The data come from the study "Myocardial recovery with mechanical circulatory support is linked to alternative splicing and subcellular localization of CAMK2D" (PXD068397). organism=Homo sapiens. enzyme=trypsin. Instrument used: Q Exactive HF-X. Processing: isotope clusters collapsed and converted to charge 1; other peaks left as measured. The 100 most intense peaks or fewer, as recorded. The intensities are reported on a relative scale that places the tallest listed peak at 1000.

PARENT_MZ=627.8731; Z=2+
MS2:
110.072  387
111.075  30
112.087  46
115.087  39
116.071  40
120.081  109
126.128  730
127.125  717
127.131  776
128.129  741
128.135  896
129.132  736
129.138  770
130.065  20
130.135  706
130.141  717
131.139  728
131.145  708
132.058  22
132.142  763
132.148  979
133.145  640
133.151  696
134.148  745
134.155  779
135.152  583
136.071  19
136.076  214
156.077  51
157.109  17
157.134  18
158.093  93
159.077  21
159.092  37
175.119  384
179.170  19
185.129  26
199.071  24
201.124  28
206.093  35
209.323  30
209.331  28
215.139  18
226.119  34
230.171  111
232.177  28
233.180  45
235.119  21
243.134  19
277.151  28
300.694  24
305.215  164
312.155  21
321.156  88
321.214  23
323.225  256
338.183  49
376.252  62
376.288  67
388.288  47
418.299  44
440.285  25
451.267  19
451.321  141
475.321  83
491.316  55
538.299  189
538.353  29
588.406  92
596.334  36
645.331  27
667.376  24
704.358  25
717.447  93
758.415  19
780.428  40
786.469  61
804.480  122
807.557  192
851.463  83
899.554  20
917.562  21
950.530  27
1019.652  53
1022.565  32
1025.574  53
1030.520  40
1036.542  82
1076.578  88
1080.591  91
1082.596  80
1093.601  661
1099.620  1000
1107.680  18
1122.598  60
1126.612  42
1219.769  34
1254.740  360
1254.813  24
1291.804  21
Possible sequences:
1. [TMTpro]-VALESLYR (secure, 99%)
Mods: a TMTpro tag on the N-terminus
Intensity explained: 77%
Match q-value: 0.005
Assignments: 175.119 [y1], 338.183 [y2], 451.267 [y3], 538.299 [y4], 780.428 [y6], 851.463 [y7], 475.321 [b2], 588.406 [b3], 717.447 [b4], 804.480 [b5], 917.562 [b6], 157.109 [y1-H2O], 158.093 [y1-NH3], 321.156 [y2-NH3], 786.469 [b5-H2O], 899.554 [b6-H2O], 376.288 [a1], 1254.740 [precursor], 112.087 [imm(R-NH3)], 136.076 [imm(Y)], 305.215 [cleaved tag], 126.128 [reporter ion], 127.125 [reporter ion], 127.131 [reporter ion], 128.129 [reporter ion], 128.135 [reporter ion], 129.132 [reporter ion], 129.138 [reporter ion], 130.135 [reporter ion], 130.141 [reporter ion], 131.139 [reporter ion], 131.145 [reporter ion], 132.142 [reporter ion], 132.148 [reporter ion], 133.145 [reporter ion], 133.151 [reporter ion], 134.148 [reporter ion], 134.155 [reporter ion], 135.152 [reporter ion]